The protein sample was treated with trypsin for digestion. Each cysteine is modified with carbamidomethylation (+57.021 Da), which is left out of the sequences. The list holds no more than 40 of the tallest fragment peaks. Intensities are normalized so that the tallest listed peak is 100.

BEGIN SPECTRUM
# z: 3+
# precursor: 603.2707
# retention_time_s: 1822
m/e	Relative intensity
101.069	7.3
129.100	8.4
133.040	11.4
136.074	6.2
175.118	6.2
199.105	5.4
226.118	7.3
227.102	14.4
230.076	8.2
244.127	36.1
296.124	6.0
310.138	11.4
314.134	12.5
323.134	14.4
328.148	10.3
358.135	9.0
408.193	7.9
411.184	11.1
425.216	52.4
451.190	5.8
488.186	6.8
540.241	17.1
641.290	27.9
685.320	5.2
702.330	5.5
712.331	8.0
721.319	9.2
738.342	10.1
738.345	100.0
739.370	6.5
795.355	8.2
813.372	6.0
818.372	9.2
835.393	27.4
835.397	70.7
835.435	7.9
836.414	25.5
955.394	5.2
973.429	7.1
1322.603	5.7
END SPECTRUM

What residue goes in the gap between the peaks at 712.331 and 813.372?
Difference 101.041, in line with threonine (T) (residue mass 101.048).

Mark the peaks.
imm Y (136.074), y1 (175.118), int. PTD-H2O (296.124), int. PET-H2O (310.138), int. PTD (314.134), int. PET (328.148), b4 (358.135), y3-NH3 (408.193), int. PPTD (411.184), y3 (425.216), y4 (540.241), y5 (641.290), b7 (712.331), y6-NH3 (721.319), y6 (738.342), b8-H2O (795.355), b8 (813.372), y7-NH3 (818.372), y7 (835.393), b9-H2O (955.394)

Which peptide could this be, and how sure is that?
- GANDKPETCPPTDYSR 99%

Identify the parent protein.
Pathogenesis-related protein 5 (At1g75040, P28493), residues 190 to 205 (not unique: other genes encoding it, 1).

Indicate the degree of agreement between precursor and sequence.
The calculated m/z is 603.2687, so the error is +3.3 ppm.